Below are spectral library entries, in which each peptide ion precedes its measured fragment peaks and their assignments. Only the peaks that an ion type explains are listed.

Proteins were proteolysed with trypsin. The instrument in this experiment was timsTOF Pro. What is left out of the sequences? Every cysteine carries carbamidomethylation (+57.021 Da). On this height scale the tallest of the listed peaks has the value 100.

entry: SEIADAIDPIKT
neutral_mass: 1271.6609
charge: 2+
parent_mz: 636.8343
mz: [326.168, 330.158, 371.188, 458.297, 498.221, 569.259, 573.320, 587.275, 686.403, 757.439, 815.380, 872.467, 894.416, 943.495, 1025.503, 1056.582]
y: [6, 13, 6, 19, 5, 10, 40, 7, 12, 25, 14, 63, 5, 100, 6, 50]
assignment: ["internal IDP", "b(3)", "internal IADA", "y(4)", "b(5)-H2O", "b(6)-H2O", "y(5)", "b(6)", "y(6)", "y(7)", "b(8)", "y(8)", "b(9)-H2O", "y(9)", "b(10)", "y(10)"]
Posterior probability: 99%

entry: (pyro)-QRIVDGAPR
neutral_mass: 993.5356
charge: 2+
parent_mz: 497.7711
mz: [255.149, 381.231, 400.229, 595.316, 614.313, 695.374, 723.371, 727.402, 994.543]
y: [1, 2, 7, 30, 8, 7, 20, 8, 100]
assignment: ["y(2)-NH3", "b(3)", "y(4)", "b(5)", "y(6)", "a(7)", "b(7)", "y(7)", "parent"]
Posterior probability: 95%

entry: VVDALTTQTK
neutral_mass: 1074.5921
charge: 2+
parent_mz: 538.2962
mz: [358.207, 376.213, 477.258, 560.302, 578.309, 691.402, 762.427, 877.455]
y: [6, 8, 18, 19, 58, 50, 21, 100]
assignment: ["y(3)-H2O", "y(3)", "y(4)", "y(5)-H2O", "y(5)", "y(6)", "y(7)", "y(8)"]
Posterior probability: 99%